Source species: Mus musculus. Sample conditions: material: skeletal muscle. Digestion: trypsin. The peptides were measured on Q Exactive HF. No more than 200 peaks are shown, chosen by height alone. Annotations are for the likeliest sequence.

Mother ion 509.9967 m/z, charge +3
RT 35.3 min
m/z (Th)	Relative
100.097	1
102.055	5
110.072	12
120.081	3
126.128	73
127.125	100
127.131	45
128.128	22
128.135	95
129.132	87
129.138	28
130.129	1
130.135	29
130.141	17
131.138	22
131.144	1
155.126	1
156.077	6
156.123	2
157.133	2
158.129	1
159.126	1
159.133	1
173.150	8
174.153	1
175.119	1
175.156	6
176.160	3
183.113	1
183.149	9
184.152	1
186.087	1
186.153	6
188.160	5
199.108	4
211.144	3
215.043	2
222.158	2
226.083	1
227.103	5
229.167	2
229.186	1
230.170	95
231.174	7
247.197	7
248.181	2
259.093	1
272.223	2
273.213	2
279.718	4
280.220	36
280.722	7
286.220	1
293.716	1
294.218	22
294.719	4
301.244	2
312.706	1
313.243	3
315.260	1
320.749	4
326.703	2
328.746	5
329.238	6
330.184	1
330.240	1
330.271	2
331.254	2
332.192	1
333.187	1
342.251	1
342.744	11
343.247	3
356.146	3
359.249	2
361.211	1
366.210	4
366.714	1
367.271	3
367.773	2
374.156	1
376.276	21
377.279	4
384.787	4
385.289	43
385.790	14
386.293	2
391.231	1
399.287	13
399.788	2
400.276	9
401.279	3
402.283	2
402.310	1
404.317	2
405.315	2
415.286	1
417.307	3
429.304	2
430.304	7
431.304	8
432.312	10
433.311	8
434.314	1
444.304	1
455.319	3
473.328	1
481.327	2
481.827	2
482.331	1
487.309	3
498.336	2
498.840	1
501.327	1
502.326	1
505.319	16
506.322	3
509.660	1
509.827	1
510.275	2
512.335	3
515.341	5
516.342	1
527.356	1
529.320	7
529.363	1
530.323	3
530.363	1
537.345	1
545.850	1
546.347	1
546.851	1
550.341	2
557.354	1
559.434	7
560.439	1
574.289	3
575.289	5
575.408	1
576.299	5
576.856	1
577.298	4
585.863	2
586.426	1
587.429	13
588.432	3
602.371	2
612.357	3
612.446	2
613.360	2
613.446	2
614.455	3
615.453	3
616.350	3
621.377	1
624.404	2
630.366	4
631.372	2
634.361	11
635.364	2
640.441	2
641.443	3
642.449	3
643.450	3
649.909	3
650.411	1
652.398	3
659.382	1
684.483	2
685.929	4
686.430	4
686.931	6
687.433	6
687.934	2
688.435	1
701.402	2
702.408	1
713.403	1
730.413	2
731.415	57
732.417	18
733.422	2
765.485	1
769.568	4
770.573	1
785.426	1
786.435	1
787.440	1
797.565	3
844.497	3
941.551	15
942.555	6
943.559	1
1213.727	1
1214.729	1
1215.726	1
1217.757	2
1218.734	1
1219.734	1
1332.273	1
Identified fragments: y1 (376.276) | y2 (505.319) | y3 (634.361) | y4 (731.415) | y4++ (366.210) | y5 (844.497) | y6 (941.551) | b1 (587.429) | b1++ (294.218) | b2 (684.483) | b2++ (342.744) | b3 (797.565) | b3++ (399.287) | b5++ (512.335) | b6++ (576.856) | y1-NH3 (359.249) | y2-H2O (487.309) | y3-H2O (616.350) | y4-H2O (713.403) | a1 (559.434) | a3 (769.568) | PEE internal (356.146) | immonium E (102.055) | intact tag (230.170) | reporter ion (126.128) | reporter ion (127.125) | reporter ion (127.131) | reporter ion (128.128) | reporter ion (128.135) | reporter ion (129.132) | reporter ion (129.138) | reporter ion (130.129) | reporter ion (130.135) | reporter ion (130.141) | reporter ion (131.138) | reporter ion (131.144) | intact tag iso1 (231.174) | b1++ iso1 (294.719) | b2++ iso1 (343.247) | y4++ iso1 (366.714) | y1 iso1 (377.279) | b3++ iso1 (399.788) | y2 iso1 (506.322) | a1 iso1 (560.439) | b1 iso1 (588.432) | y3 iso1 (635.364) | y4 iso1 (732.417) | y4 iso2 (733.422) | a3 iso1 (770.573) | y6 iso1 (942.555) | y6 iso2 (943.559)
Peptide matches: {"(tmt)-K(tmt)PIPEEK(tmt)": "very strong, 99%"}
Theoretical neutral mass: 1526.9641 Da; Matched intensity: 66%; Cleavages seen: 6 of 6; Source protein: Titin (Ttn, A2ASS6); Residues: 10970-10976